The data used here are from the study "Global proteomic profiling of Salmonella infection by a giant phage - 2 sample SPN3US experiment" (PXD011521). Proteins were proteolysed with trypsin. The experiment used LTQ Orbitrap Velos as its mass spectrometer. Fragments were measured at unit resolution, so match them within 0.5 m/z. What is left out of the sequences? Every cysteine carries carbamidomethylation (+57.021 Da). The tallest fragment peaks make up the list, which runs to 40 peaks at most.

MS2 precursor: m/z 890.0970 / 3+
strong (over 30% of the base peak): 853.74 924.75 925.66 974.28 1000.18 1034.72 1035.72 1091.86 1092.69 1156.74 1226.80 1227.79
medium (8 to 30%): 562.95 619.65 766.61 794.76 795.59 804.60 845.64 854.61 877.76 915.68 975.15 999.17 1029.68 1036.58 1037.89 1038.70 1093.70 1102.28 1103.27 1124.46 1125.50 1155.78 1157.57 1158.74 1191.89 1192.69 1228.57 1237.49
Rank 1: TLAAELADEFLAIYNANH(+15.99)LDEYR
Confidence: 30%
Ion assignments: 804.60 is y13++, 853.74 is b16++, 1000.18 is y16++, 1035.72 is y17++, 1091.86 is y18++, 1156.74 is y19++, 1227.79 is y21++